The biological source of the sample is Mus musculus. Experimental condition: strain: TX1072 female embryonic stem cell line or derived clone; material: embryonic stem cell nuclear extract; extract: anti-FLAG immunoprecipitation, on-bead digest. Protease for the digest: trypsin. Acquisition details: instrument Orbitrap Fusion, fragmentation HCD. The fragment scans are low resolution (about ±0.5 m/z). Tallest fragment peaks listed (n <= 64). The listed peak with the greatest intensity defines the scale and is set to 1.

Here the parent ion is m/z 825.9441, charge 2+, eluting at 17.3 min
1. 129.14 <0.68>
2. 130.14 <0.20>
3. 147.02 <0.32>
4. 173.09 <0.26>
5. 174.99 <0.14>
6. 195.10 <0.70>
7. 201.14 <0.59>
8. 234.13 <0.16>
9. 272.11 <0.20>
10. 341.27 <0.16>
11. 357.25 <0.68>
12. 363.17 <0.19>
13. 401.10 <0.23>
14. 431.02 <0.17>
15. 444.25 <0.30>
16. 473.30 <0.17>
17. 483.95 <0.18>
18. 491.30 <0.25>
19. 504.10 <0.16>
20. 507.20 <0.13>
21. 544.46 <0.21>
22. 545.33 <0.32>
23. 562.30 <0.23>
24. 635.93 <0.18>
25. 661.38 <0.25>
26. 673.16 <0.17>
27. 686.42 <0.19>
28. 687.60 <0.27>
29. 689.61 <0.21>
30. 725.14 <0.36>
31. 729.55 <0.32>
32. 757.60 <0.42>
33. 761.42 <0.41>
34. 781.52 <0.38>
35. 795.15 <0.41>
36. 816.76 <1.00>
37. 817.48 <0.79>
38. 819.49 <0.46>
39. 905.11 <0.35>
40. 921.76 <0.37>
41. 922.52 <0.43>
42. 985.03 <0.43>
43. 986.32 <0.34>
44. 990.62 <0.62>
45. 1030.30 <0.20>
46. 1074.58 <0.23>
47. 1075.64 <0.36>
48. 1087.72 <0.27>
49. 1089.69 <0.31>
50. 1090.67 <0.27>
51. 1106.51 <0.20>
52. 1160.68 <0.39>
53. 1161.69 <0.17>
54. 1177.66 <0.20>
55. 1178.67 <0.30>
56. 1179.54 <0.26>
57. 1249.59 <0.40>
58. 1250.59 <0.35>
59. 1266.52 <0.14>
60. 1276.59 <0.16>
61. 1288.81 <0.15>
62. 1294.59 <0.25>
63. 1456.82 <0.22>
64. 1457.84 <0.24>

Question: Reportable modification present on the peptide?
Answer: Modifications to report: none.

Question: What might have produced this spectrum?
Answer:
- HGPAQAVTGTSVTSPIK (99%)

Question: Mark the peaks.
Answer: 816.76 precursor-H2O(2+), 195.10 b2, 357.25 y3, 129.14 y1-H2O, 990.62 y10, 819.49 b9, 757.60 y16(2+), 1160.68 y12, 545.33 y5, 147.02 y1, 1089.69 y11, 444.25 y4, 661.38 b7, 1294.59 b14, 491.30 b5, 1457.84 y15+i, 562.30 b6, 1456.82 y15, 1106.51 b12, 363.17 b4, 635.93 y13-H2O(2+), 1161.69 y12+i, 473.30 b5-H2O, 1276.59 b14-H2O, 1288.81 y13